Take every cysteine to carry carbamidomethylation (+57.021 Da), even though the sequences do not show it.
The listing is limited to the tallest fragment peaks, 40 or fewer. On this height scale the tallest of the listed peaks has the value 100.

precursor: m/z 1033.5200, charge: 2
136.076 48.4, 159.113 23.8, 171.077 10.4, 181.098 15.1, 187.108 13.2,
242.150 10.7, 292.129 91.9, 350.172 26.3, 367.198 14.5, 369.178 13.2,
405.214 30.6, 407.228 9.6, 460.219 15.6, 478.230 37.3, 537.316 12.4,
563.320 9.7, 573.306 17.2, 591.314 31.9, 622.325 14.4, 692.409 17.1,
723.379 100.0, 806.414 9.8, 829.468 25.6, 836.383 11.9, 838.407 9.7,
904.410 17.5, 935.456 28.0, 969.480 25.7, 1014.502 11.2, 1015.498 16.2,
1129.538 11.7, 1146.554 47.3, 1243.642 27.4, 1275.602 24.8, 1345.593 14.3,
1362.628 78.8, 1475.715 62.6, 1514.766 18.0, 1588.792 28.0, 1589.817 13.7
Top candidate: SVYQLLSENPPDGERFSK, probable
Modified residues: none | Calculated monoisotopic mass: 2065.0116 Da | Precursor error: +6.7 ppm | Backbone bonds with an ion: 11 of 17 | From protein: THO complex subunit 1 (THOC1, Q96FV9) | Order taken from the database: S1-V2, N9-P10, G13-E14, R15-K18
What each peak is: Y immonium = 136.076 | a2+ = 159.113 | b2+ = 187.108 | int. QL = 242.150 | int. YQ = 292.129 | b3+ = 350.172 | int. YQL = 405.214 | b4-H2O+ = 460.219 | b4+ = 478.230 | y4+ = 537.316 | a5+ = 563.320 | b5-H2O+ = 573.306 | b5+ = 591.314 | y6+ = 723.379 | y7+ = 838.407 | y8+ = 935.456 | y9-H2O+ = 1014.502 | y10-NH3+ = 1129.538 | y10+ = 1146.554 | y11+ = 1275.602 | y12-NH3+ = 1345.593 | y12+ = 1362.628 | y13+ = 1475.715 | y14+ = 1588.792

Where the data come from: Source organism: Homo sapiens. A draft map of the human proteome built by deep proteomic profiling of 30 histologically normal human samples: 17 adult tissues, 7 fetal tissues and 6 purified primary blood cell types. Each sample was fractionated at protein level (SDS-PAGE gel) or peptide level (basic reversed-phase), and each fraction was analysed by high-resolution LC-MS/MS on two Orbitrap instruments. Sample conditions: clinical group: histologically normal; time: fetal; material: ovary; extract: basic reversed-phase peptide fractionation; method: basic reversed-phase fractionation, LTQ Orbitrap Elite; fraction: 24. Proteins were digested with trypsin. Fragmentation method: HCD.